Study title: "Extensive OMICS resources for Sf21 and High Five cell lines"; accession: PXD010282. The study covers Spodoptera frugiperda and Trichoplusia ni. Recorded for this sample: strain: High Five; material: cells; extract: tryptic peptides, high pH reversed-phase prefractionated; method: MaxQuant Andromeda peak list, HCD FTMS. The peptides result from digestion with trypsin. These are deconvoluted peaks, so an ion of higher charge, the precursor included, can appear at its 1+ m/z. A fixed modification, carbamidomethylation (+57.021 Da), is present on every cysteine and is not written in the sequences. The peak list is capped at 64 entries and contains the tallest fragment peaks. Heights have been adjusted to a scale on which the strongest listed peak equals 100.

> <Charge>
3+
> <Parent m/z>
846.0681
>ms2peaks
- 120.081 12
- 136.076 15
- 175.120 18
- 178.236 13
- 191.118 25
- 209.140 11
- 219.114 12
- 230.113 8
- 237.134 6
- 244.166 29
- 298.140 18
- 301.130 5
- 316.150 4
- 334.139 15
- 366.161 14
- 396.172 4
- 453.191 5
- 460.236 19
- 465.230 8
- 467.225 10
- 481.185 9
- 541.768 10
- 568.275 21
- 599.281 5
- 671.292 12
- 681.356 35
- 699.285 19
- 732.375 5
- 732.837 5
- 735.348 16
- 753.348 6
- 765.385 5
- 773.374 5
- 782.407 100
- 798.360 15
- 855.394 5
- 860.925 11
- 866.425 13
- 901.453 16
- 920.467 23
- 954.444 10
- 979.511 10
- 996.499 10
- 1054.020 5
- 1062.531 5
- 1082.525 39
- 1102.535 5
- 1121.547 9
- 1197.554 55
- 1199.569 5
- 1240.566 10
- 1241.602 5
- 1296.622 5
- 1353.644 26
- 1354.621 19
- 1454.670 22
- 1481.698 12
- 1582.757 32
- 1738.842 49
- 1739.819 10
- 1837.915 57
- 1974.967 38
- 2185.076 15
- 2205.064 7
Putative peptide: AFDPMHVGVTQGVDYHTLTYER, very strong, 99%
Calculated monoisotopic mass: 2535.1853 Da
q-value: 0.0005
Taxon: Trichoplusia ni
Order not fixed by the main ion series: A1-F2, P4-M5, Y20-E21
Interpreted peaks:
175.120  y1 +R
467.225  y3 +YE
568.275  y4 +T
681.356  y5 +L
782.407  y6 +T
460.236  y7++ +H
1082.525  y8 +Y
541.768  y8++
1197.554  y9 +D
599.281  y9++
1296.622  y10 +V
1353.644  y11 +G
1481.698  y12 +Q
1582.757  y13 +T
1738.842  y15 +GV
1837.915  y16 +V
1974.967  y17 +H
219.114  b2 +AF
334.139  b3 +D
699.285  b6 +PMH
798.360  b7 +V
855.394  b8 +G
954.444  b9 +V
1240.566  b12 +TQG
1454.670  b14 +VD
765.385  y6-NH3
901.453  y7-H2O
732.837  y12-NH3++
860.925  y15-H2O++
2185.076  y19-H2O
191.118  a2
671.292  a6
209.140  internal-HV-CO
230.113  internal-TQ
237.134  internal-HV
301.130  internal-YH
366.161  internal-PMH
465.230  internal-PMHV
481.185  internal-DPMH
120.081  imm(F)
136.076  imm(Y)